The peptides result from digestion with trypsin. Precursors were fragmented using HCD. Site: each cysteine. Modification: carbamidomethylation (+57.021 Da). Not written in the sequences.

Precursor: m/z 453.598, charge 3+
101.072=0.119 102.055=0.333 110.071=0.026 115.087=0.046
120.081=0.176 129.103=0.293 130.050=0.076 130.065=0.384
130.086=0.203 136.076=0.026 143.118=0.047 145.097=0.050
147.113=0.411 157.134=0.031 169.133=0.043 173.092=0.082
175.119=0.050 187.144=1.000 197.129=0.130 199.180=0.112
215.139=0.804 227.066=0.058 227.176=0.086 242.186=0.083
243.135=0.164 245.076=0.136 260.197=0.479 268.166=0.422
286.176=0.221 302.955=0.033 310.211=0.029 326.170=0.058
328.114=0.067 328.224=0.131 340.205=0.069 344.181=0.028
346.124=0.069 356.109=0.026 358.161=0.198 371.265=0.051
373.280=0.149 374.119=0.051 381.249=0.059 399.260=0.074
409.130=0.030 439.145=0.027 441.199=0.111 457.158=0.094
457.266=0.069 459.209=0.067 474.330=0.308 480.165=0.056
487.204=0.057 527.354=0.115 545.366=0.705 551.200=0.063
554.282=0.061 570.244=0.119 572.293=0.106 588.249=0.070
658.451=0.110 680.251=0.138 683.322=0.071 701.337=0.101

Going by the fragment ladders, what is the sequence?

Taking the precursor at m/z 453.598 with its charge of 3+, we get a neutral mass of 1357.772 Da.

y series, read from the C-terminus, starting from water plus a proton (19.018):
y1 147.113: +128.095 = K
y2 260.197: +113.084 = L/I
y3 373.280: +113.083 = L/I
y4 474.330: +101.050 = T
y5 545.366: +71.036 = A
y6 658.451: +113.085 = L/I
Taking the last y ion from MH+ leaves 700.33 = a gap of unknown composition

b series | from N-terminus | start H+ (1.007):
b2 215.139: +214.132 = a gap that may be L/I + T (this step gives no order)
b3 328.224: +113.085 = L/I
b4 457.266: +129.042 = E
b5 572.293: +115.027 = D
b6 701.337: +129.044 = E

The steps fix [214.132 Da]LEDELATLLK, where a mass stands for residues that they leave open. L = Leu or Ile.

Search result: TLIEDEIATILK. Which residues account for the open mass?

214.132 Da is TL, whose residues add up to 214.132.
Total: 1357.770 Da calculated, 1357.772 Da from the precursor.

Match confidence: 99%
Assignments:
y3++ 187.144
b2 215.139
y5 545.366
y2 260.197
internal IAT-H2O 268.166
y1 147.113
imm. E 102.055
y4 474.330
y1-H2O 129.103
internal IAT 286.176
y1-NH3 130.086
internal IED 358.161
internal IE 243.135
y3 373.280
internal ED 245.076
b3 328.224
b2-H2O 197.129
y5-H2O 527.354
internal LI-CO 199.180
y6 658.451
b5 572.293
b6 701.337
internal LI 227.176
y2-H2O 242.186
internal AT 173.092
internal IATI 399.260
b6-H2O 683.322
b4 457.266
b5-H2O 554.282
internal ED-H2O 227.066
internal IEDE 487.204
internal EDE 374.119
internal AT-CO 145.097
b3-H2O 310.211
internal EDE-H2O 356.109